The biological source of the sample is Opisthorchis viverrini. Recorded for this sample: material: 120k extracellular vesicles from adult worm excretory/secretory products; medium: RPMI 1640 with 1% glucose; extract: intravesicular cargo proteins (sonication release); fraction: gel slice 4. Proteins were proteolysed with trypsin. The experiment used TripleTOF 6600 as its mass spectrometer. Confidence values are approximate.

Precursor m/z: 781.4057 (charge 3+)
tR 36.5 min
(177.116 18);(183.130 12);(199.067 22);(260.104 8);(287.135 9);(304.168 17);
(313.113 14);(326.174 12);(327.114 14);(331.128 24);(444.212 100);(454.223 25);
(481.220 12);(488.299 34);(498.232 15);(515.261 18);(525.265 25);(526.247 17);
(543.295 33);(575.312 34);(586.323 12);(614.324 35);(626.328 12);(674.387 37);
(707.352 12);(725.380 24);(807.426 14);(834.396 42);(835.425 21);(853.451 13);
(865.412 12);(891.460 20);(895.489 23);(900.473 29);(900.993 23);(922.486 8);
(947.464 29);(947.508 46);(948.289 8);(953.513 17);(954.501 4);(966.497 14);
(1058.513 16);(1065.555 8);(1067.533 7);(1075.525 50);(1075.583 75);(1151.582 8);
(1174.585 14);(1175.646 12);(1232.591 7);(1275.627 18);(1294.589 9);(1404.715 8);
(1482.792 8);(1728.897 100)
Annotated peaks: {"304.168": "y2 +ER", "488.299": "y4 +AL", "575.312": "y5 +S", "674.387": "y6 +V", "834.396": "y7 +C(+57.02)", "947.508": "y8 +I", "1075.583": "y9 +Q", "1174.585": "y10 +V", "1275.627": "y11 +T", "1728.897": "y15", "900.473": "y16 2+ +A", "331.128": "b3 +DTN", "444.212": "b4 +L", "543.295": "b5 +V", "614.324": "b6 +A", "1067.533": "b10", "287.135": "y2-NH3", "1058.513": "y9-NH3", "891.460": "y16-H2O 2+", "199.067": "b2-H2O", "313.113": "b3-H2O", "525.265": "b5-H2O", "526.247": "b5-NH3", "807.426": "b8-NH3", "922.486": "b9-NH3", "1151.582": "b11-NH3", "586.323": "a6", "260.104": "internal C(+57.02)V", "326.174": "internal PLD"}
Assignment: DTNLVAPLDQTVQIC(+57.02)VSALER, probability 99%
Elemental formula: C99H168N28O35S
Theoretical neutral mass: 2341.1948 Da
Mass error: +0.2 ppm
Intensity explained: 66%
Backbone bonds with an ion: 13 of 20
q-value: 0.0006
Order not fixed by the main ion series: D1-N3, P7-Q10, A18-L19, E20-R21